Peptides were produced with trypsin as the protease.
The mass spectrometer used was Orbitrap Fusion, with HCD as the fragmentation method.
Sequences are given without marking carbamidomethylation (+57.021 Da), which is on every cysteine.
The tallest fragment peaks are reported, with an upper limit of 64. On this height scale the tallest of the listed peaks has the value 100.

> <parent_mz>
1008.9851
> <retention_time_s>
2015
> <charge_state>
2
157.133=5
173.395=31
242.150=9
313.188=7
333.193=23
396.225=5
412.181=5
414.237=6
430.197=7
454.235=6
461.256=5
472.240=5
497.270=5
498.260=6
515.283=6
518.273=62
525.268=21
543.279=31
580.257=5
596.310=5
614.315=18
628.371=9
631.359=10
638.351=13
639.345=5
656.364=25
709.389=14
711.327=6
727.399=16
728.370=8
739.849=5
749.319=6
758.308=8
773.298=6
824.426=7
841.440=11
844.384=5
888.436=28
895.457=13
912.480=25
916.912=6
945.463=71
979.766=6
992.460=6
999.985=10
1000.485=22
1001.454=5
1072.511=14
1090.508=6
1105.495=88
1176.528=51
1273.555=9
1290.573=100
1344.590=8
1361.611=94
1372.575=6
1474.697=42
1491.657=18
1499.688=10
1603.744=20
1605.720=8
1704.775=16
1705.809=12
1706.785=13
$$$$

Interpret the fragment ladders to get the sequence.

Precursor: m/z 1008.9851; charge: 2+; neutral mass: 2015.956 Da.

y ions, from the C-terminus, starting at water plus a proton (19.018):
y2 333.193: +314.175 = a gap, perhaps K + W
y3 461.256: +128.063 = Q
y4 518.273: +57.017 = G
y5 631.359: +113.086 = L/I
y7 888.436: +257.077 = a gap, perhaps C(+57.02) + P
y8 945.463: +57.027 = G
y9 1105.495: +160.032 = C(+57.02)
y10 1176.528: +71.033 = A
y11 1290.573: +114.045 = N
y12 1361.611: +71.038 = A
y13 1474.697: +113.086 = L/I
y14 1603.744: +129.047 = E
y15 1704.775: +101.031 = T
Difference between MH+ and the last y ion: 312.19 = a mass that would fit R + R

We read the b series from the N-terminus, starting from a proton (1.007):
b ion 242.150: +241.143 = a gap, perhaps L/I + Q
b ion 313.188: +71.038 = A
b ion 414.237: +101.049 = T
b ion 543.279: +129.042 = E
b ion 656.364: +113.085 = L/I
b ion 727.399: +71.035 = A
b ion 841.440: +114.041 = N
b ion 912.480: +71.040 = A
b ion 1072.511: +160.031 = C(+57.02)
b ion 1499.688: +427.177 = a gap, left open

These singly charged ions give only part of the sequence: <241.143>ATELANACG<257.077>LGQ<314.175>. Leu and Ile weigh the same, so both are written L.

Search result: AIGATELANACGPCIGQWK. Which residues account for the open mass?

241.143 = AIG (calculated 241.143)
257.077 = PC(cam) (calculated 257.083)
314.175 = WK (calculated 314.174)
Its calculated mass is 2015.956 Da, and the precursor gives 2015.956.

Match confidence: 99%
Explained peaks: 333.193 -> y2, 461.256 -> y3, 518.273 -> y4, 631.359 -> y5, 888.436 -> y7, 945.463 -> y8, 1105.495 -> y9, 1176.528 -> y10, 1290.573 -> y11, 1361.611 -> y12, 1474.697 -> y13, 1603.744 -> y14, 1704.775 -> y15, 916.912 -> y17(2+), 242.150 -> b3, 313.188 -> b4, 414.237 -> b5, 543.279 -> b6, 656.364 -> b7, 727.399 -> b8, 841.440 -> b9, 912.480 -> b10, 1072.511 -> b11, 1499.688 -> b15, 580.257 -> y10-NH3(2+), 1273.555 -> y11-NH3, 1344.590 -> y12-NH3, 844.384 -> y15-NH3(2+), 396.225 -> b5-H2O, 525.268 -> b6-H2O, 638.351 -> b7-H2O, 709.389 -> b8-H2O, 824.426 -> b9-NH3, 895.457 -> b10-NH3, 157.133 -> a2, 515.283 -> a6, 628.371 -> a7, 999.985 -> parent-H2O(2+), 1000.485 -> parent-NH3(2+)